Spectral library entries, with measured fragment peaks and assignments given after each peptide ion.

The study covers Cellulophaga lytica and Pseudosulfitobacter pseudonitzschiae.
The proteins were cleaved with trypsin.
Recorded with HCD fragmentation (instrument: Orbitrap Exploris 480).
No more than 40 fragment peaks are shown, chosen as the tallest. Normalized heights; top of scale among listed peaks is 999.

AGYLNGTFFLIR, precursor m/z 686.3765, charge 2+
101.071 89 [a2]
104.053 45
120.081 89 [immonium F]
129.066 78 [b2]
129.103 64
136.076 999 [immonium Y]
170.094 50
175.120 127 [y1]
185.164 45
193.099 48
218.097 53
246.089 70
249.161 95 [int YL-CO]
277.156 46 [int YL]
288.204 90 [y2]
292.130 503 [b3]
307.666 64
345.161 43
359.030 47
361.028 44
377.220 103
401.288 54 [y3]
402.245 45
431.091 57
474.233 48
501.275 56
548.356 140 [y4]
614.328 157
695.423 221 [y5]
744.381 69
786.388 44
796.475 159 [y6]
853.493 597 [y7]
932.494 46
949.539 52 [y8-H2O]
950.513 137 [y8-NH3]
964.473 43
967.538 959 [y8]
1063.584 89 [y9-NH3]
1080.625 297 [y9]
Estimated probability: 99%

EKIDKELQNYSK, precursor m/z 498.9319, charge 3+
102.055 78 [a1]
129.102 999 [y1-H2O]
130.086 111 [y1-NH3]
136.076 207 [immonium Y]
147.113 218 [y1]
173.129 102
201.123 207
234.145 129 [y2]
235.145 70
240.134 302 [b2-H2O]
254.150 91
368.183 165
384.744 97
405.740 79
441.287 96
450.243 71
455.917 92 [y11^3]
468.246 109 [b4-H2O]
485.346 138
486.254 75 [b4]
486.924 85
487.256 203
492.928 850 [precursor-H2O^3]
505.270 158 [y8^2]
511.251 198 [y4]
562.783 310 [y9^2]
610.320 83 [y10-H2O^2]
619.325 404 [y10^2]
622.281 127 [y5-NH3]
626.280 178
639.289 147
640.381 71
725.361 147
735.357 210
752.393 190 [y6]
767.480 72
768.492 101
796.383 215
881.436 171 [y7]
883.414 207
Estimated probability: 99%

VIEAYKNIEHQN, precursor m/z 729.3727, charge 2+
110.071 224 [immonium H]
129.103 202
185.165 999 [a2]
213.160 590 [b2]
243.108 285 [y2-H2O]
244.093 175 [y2-NH3]
261.119 233 [y2]
342.206 288 [b3]
398.178 422 [y3]
413.242 272 [b4]
427.229 143
515.273 376
526.300 167
527.217 144 [y4]
558.774 174 [y9^2]
590.291 177
599.319 251 [b10^2]
607.832 292
614.292 133 [y10-H2O^2]
614.789 211 [y10-NH3^2]
623.297 484 [y10^2]
663.346 246 [b11^2]
679.841 249 [y11^2]
685.403 392
711.425 122
712.404 187
718.349 400
720.388 158
720.863 421 [precursor-NH3^2]
754.349 320 [y6]
882.444 342 [y7]
985.481 145
1017.473 171
1045.510 372 [y8]
1060.568 249 [b9]
1113.534 135
1116.544 324 [y9]
1197.628 314 [b10]
1228.562 163 [y10-NH3]
1245.588 554 [y10]
Estimated probability: 99%

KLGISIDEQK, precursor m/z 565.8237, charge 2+
120.081 81
129.102 999 [y1-H2O]
130.086 124 [y1-NH3]
147.113 267 [y1]
159.113 218
175.119 85
187.108 76
197.165 74
199.180 71
201.124 130
209.104 82
231.124 143
242.186 71 [b2]
258.144 98 [y2-NH3]
275.172 84 [y2]
337.198 85
386.204 89 [y3-H2O]
453.762 144
472.792 115
476.262 306
480.223 94
519.237 79 [y4]
537.314 132
547.300 116
557.324 131
702.354 149
719.356 271 [y6]
727.437 99 [b7]
790.957 120
800.453 66
809.466 61
815.435 67
856.475 103 [b8]
872.442 60 [y8-NH3]
889.463 636 [y8]
901.434 77
906.515 112
944.593 147
984.543 82 [b9]
1002.549 384 [y9]
Estimated probability: 99%